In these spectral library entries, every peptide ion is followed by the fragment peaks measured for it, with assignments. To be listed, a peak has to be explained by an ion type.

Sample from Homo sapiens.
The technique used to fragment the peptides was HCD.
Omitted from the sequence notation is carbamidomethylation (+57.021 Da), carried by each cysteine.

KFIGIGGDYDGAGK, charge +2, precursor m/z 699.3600
pic 120.081 intensité 7 (F immonium),
pic 129.103 intensité 100 (y1-H2O),
pic 136.076 intensité 18 (Y immonium),
pic 147.113 intensité 14 (y1),
pic 186.125 intensité 8 (y2-H2O),
pic 204.134 intensité 24 (y2),
pic 258.161 intensité 14 (b2-H2O),
pic 275.171 intensité 8 (y3),
pic 276.170 intensité 21 (b2),
pic 332.193 intensité 63 (y4),
pic 361.258 intensité 6 (a3),
pic 371.244 intensité 33 (b3-H2O),
pic 389.256 intensité 8 (b3),
pic 446.277 intensité 7 (b4),
pic 447.219 intensité 14 (y5),
pic 531.363 intensité 8 (a5),
pic 559.361 intensité 22 (b5),
pic 610.279 intensité 39 (y6),
pic 782.332 intensité 14 (y8),
pic 839.352 intensité 64 (y9),
pic 952.433 intensité 16 (y10),
pic 1009.461 intensité 54 (y11),
pic 1122.538 intensité 33 (y12),
pic 1269.622 intensité 7 (y13),
pic 1270.615 intensité 8 (y13 iso1)
Certainty: very strong